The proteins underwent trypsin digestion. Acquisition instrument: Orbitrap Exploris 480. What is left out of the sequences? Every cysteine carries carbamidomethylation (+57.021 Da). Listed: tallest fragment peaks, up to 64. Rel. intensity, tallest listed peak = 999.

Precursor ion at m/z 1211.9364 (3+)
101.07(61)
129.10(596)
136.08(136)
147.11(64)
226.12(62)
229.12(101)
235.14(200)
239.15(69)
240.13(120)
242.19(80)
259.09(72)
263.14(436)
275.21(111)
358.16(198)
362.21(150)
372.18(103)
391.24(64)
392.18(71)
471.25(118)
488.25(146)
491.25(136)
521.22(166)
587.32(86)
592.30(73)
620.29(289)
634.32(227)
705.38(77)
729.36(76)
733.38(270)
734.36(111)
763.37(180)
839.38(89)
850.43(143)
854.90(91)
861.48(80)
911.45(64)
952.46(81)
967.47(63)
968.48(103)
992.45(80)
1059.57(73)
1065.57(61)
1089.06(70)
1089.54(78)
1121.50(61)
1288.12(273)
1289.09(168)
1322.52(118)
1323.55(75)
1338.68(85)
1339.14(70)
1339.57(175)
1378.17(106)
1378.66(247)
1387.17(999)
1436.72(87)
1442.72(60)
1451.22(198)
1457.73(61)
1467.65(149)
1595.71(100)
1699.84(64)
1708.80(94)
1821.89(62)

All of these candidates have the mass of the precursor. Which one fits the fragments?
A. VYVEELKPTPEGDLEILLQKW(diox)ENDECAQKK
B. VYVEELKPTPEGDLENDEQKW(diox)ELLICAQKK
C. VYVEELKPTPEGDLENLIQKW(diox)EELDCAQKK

A fits best. Matches (b and y ions) = 27 for A, 17 for B and 17 for C.

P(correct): 0.90
Peak labels:
147.11 y1
275.21 y2
763.37 y6
992.45 y8
1121.50 y9
1339.57 y10
1467.65 y11
1595.71 y12
1708.80 y13
854.90 y13^2
1821.89 y14
911.45 y14^2
1089.06 y17^2
1288.12 y21^2
1387.17 y23^2
1451.22 y24^2
263.14 b2
362.21 b3
491.25 b4
620.29 b5
733.38 b6
861.48 b7
1059.57 b9
1457.73 b13
729.36 b13^2
1699.84 b15
850.43 b15^2
129.10 y1-H2O
1322.52 y10-NH3
1378.17 y23-H2O^2
1378.66 y23-NH3^2
1442.72 y24-NH3^2
471.25 b8-NH3^2
235.14 a2
592.30 a5
705.38 a6
229.12 int VE
242.19 int LK
259.09 int EE
358.16 int VEE
372.18 int EEL
521.22 int YVEE
101.07 immonium Q
136.08 immonium Y